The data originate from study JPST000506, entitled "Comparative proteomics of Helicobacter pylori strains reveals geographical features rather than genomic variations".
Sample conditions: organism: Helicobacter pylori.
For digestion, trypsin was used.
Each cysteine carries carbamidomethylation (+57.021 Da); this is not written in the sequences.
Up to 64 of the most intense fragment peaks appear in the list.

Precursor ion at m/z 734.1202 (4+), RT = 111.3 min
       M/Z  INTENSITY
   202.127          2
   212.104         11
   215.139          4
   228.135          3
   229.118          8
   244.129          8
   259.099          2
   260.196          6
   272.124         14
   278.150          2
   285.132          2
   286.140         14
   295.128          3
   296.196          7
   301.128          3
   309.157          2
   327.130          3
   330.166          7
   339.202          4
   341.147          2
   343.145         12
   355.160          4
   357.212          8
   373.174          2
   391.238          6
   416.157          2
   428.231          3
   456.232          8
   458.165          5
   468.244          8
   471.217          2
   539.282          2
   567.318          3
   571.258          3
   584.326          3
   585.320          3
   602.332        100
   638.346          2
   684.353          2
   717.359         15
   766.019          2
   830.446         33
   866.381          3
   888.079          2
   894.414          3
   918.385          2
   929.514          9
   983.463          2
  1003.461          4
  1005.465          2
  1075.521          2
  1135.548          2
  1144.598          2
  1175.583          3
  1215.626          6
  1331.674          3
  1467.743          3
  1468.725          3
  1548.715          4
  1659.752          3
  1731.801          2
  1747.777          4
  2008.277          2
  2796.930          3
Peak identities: [(212.104, "internal PN"), (215.139, "internal TI"), (228.135, "internal NI"), (229.118, "internal ID"), (260.196, "y(2)"), (272.124, "internal DGV"), (285.132, "internal FH"), (286.140, "internal IDG"), (296.196, "b(3)-H2O"), (327.130, "internal DPN"), (330.166, "internal TID"), (343.145, "internal PNM"), (391.238, "y(3)"), (468.244, "b(5)-H2O"), (567.318, "b(6)-H2O"), (585.320, "b(6)"), (602.332, "y(5)"), (638.346, "b(7)-H2O"), (717.359, "y(6)"), (830.446, "y(7)"), (929.514, "y(8)"), (1075.521, "y(19)²⁺"), (1144.598, "y(10)"), (1215.626, "y(11)"), (1467.743, "y(13)")]
Call: VTIDGVAQNGNIFHHDANTVIDPNMIK
P(correct): 90%
PTMs: none
Molecular formula: C127H201N37O41S
Precursor neutral mass: 2932.452 Da
Residues whose order the peaks leave open: V1-V6, A7-Q8, N9-H14, H15-D16, N18-T19, P23-N24, I26-K27